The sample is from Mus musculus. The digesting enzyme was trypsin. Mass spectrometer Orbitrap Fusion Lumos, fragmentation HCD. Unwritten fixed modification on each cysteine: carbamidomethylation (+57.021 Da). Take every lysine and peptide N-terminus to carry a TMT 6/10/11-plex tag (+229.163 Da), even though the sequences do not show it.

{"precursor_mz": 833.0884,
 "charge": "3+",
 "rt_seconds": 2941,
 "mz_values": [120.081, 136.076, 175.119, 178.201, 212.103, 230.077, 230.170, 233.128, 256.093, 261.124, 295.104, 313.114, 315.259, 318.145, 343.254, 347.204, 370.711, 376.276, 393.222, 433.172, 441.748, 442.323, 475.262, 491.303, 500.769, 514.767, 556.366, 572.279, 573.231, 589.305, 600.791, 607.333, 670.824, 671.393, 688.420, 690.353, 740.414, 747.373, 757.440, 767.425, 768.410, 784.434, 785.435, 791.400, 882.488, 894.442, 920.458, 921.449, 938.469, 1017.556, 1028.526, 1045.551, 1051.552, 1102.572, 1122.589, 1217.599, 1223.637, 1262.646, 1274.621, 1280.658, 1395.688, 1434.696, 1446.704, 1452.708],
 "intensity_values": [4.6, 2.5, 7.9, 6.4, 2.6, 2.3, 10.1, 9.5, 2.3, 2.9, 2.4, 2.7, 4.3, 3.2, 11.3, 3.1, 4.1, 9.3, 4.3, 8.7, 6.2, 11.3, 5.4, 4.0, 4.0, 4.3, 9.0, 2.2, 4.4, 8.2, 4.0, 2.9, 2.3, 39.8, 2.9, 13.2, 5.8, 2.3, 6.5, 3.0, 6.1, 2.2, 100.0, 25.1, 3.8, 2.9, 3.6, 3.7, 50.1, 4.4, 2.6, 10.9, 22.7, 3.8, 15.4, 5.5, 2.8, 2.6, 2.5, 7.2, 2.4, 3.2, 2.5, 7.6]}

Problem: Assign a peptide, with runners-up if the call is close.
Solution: IVNDNPYGN[Deamidated]GTAIFTTNGATAR
Probability correct: 99%

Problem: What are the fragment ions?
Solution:
  175.119 y1
  347.204 y3
  475.262 y5
  589.305 y6
  690.353 y7
  791.400 y8
  938.469 y9
  1051.552 y10
  1122.589 y11
  1223.637 y12
  1280.658 y13
  1395.688 y14
  1452.708 y15
  343.254 b1
  442.323 b2
  556.366 b3
  671.393 b4
  785.435 b5
  882.488 b6
  1045.551 b7
  1102.572 b8
  1217.599 b9
  1274.621 b10
  1446.704 b12
  572.279 y6-NH3
  920.458 y9-H2O
  921.449 y9-NH3
  1262.646 y13-H2O
  1434.696 y15-H2O
  767.425 b5-H2O
  768.410 b5-NH3
  1028.526 b7-NH3
  315.259 a1
  757.440 a5
  1017.556 a7
  212.103 internal NP
  230.077 internal ND
  233.128 internal PY-CO
  261.124 internal PY
  318.145 internal PYG
  433.172 internal PYGN[Deamidated]
  120.081 imm F
  136.076 imm Y
  230.170 tag ion

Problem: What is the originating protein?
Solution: Methylmalonate-semialdehyde/malonate-semialdehyde dehydrogenase [acylating], mitochondrial (Aldh6a1, Q9EQ20), residues 437 to 458.

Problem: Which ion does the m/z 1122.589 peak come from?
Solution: The peak at m/z 1122.589 is assigned to y11, which represents the last 11 residues (AIFTTNGATAR), charge 1+.

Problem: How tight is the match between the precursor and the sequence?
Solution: The m/z calculates to 833.0889, so the error is -0.6 ppm.

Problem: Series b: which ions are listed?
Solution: b1, b2, b3, b4, b5, b6, b7, b8, b9, b10 and b12.